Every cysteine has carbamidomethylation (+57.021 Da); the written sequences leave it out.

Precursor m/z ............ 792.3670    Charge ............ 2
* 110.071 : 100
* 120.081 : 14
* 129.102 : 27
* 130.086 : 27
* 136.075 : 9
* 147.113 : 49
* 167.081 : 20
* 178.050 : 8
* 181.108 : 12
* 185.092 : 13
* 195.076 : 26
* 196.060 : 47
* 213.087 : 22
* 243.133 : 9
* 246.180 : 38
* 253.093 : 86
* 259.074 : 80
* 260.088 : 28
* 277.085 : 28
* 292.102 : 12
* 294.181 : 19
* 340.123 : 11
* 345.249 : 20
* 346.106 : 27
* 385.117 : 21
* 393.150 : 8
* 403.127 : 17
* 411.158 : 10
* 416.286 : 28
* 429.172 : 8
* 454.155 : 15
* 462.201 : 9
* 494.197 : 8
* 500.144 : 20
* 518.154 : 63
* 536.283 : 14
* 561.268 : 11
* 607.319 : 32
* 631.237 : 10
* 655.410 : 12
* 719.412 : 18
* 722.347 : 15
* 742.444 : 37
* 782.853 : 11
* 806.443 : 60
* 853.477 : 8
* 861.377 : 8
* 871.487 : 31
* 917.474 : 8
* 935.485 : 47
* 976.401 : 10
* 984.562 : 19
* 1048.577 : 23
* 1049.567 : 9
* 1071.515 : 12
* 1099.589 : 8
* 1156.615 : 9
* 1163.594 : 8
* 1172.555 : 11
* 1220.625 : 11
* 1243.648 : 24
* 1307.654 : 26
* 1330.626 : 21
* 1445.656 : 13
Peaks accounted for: 259.074 b2-H2O; 518.154 b5-H2O; 806.443 y8; 147.113 y1; 935.485 y9; 246.180 y2; 742.444 y8-CH4SO; 871.487 y9-CH4SO; 277.085 b2; 260.088 internal SGD; 416.286 y4; 130.086 y1-NH3; 129.102 y1-H2O; 346.106 b3-H2O; 1307.654 y13; 1243.648 y13-CH4SO; 1048.577 y10; 213.087 b2-CH4SO; 345.249 y3; 719.412 y7; 403.127 b4-H2O; 655.410 y7-CH4SO; 1220.625 y12; 631.237 b6-H2O; 1156.615 y12-CH4SO; 243.133 internal LE; 1163.594 y11; 917.474 y9-H2O
Assignment: EM[Oxidation]SGDLESGM[Oxidation]VAVVK
Confidence in the match: 0.99
Calculated monoisotopic mass: 1582.7219 Da | Bond coverage: 11 of 14 | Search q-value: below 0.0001 | Source protein: Annexin (anxa11b, A0A8M1PC84) | Measured neutral mass: 1582.719 Da | Order taken from the database: E1-M2, G9-V11

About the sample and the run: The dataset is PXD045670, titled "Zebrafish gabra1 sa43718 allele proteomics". This one is from Danio rerio. Sample details: material: whole brain homogenate. The peptides come from proteins digested with trypsin. Instrument | Q Exactive.